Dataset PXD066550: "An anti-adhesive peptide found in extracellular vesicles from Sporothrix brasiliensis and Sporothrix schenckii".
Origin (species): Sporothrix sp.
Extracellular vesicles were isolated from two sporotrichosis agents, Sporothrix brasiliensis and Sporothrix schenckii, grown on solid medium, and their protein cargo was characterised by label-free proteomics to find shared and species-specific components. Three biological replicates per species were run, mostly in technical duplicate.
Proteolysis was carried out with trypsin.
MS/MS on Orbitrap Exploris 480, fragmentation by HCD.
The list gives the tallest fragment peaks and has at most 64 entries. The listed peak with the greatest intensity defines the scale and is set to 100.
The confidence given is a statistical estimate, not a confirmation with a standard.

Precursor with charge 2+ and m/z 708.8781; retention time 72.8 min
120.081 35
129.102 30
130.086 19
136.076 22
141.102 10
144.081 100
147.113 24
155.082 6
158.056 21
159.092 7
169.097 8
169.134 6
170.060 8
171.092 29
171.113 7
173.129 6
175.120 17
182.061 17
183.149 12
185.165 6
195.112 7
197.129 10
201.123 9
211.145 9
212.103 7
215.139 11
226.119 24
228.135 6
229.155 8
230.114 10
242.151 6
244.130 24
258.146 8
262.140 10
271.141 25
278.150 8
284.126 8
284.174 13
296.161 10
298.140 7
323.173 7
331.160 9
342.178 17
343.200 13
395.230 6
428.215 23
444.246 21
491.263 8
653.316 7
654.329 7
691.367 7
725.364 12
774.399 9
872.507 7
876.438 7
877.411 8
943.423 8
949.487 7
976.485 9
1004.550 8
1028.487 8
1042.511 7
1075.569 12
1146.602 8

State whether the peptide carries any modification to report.
Modified: yes (carbamylation on the N-terminus).

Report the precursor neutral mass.
Evaluating 2 × (m/z − 1.00728) gives 1415.742 Da.

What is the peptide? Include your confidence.
(carb)-NLAAYEITTIHK
Match probability: 90%

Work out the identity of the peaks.
147.113 -> y1 | 284.174 -> y2 | 1004.550 -> y8 | 1075.569 -> y9 | 1146.602 -> y10 | 158.056 -> b1 | 271.141 -> b2 | 342.178 -> b3 | 129.102 -> y1-H2O | 130.086 -> y1-NH3 | 136.076 -> Y immonium

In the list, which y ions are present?
y1, y2, y8, y9 and y10.